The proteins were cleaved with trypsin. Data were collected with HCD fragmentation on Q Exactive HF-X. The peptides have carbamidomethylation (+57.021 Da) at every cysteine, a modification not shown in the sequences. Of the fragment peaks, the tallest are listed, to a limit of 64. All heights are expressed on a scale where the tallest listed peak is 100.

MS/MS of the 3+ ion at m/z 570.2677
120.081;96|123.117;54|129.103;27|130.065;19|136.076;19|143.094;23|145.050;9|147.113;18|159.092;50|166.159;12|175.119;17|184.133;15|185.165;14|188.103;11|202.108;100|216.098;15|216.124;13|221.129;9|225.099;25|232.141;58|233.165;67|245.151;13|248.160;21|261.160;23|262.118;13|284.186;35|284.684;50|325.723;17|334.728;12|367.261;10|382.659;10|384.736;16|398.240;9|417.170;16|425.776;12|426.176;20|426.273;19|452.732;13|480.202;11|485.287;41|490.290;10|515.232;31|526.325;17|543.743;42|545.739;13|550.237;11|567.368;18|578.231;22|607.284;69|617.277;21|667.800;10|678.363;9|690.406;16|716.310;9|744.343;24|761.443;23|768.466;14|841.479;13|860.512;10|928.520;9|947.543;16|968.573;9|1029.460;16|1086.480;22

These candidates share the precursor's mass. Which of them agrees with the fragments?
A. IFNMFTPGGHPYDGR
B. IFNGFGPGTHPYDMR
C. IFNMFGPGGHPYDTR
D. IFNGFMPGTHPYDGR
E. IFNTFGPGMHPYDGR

Choose E, IFNTFGPGMHPYDGR.

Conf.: 0.99
What each peak is:
120.081 → imm(F)
136.076 → imm(Y)
175.119 → y1
232.141 → y2
233.165 → a2
261.160 → b2
515.232 → y9^2
543.743 → y10^2
607.284 → y5
617.277 → y11^2
667.800 → y12^2
716.310 → y13-NH3^2
744.343 → y6
1029.460 → y9
1086.480 → y10